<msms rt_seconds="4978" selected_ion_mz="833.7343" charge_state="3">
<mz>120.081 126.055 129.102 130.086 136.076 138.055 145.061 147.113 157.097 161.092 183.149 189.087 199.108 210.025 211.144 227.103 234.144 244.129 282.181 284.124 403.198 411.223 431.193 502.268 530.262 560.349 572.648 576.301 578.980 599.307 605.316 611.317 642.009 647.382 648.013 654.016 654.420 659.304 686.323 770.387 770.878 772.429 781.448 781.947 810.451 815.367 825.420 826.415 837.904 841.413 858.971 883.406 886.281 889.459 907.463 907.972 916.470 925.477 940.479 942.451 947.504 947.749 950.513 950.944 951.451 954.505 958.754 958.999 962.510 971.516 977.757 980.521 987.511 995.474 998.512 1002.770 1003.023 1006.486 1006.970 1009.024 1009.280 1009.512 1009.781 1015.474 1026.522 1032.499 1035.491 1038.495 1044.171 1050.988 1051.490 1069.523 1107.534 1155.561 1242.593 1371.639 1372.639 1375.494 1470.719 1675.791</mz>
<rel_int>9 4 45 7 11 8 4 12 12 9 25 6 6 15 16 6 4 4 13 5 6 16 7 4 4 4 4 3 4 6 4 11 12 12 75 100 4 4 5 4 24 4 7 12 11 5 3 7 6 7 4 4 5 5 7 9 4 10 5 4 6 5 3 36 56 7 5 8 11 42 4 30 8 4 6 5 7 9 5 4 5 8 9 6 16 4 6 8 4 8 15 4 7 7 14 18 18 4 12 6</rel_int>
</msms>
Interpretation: TSPLAEPEGFVESETDYSSIRGK
Confidence in the match: 99%
Modified residues: none
Chemical formula: C108H167N27O41
Monoisotopic mass: 2498.1813 Da
Precursor mass error: -0.1 ppm
Share of listed intensity explained: 39%
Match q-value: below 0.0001
Taxon: Trichoplusia ni
Neutral mass: 2498.181 Da
Annotated peaks:
mz,ion
120.08,F immonium
129.10,y1-H2O
130.09,y1-NH3
136.08,Y immonium
147.11,y1
161.09,a2
189.09,b2
282.18,internal-PLA
284.12,internal-PEG
411.22,internal-PLAE
431.19,internal-PEGF
530.26,internal-PEGFV
560.35,y5
599.31,b6
647.38,y6
659.30,internal-PEGFVE
686.32,y12(2+)
810.45,y7
837.90,y15(2+)
907.46,y8-H2O
925.48,y8
942.45,y17-NH3(2+)
950.94,y17(2+)
951.45,y17(2+)+i
1006.97,y18-NH3(2+)
1015.47,y18(2+)
1026.52,y9
1050.99,y19(2+)
1051.49,y19(2+)+i
1107.53,y20(2+)
1155.56,y10
1242.59,y11
1371.64,y12
1372.64,y12+i
1470.72,y13

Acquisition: The sample comes from Trichoplusia ni. Sample details: strain: High Five cells; material: purified recombinant human UBR4/KCMF1/CALM1 complex with copurified insect proteins; extract: HisTrap affinity and size-exclusion purification. The enzyme used for digestion was trypsin. Instrument and fragmentation method: Orbitrap Exploris 480, HCD.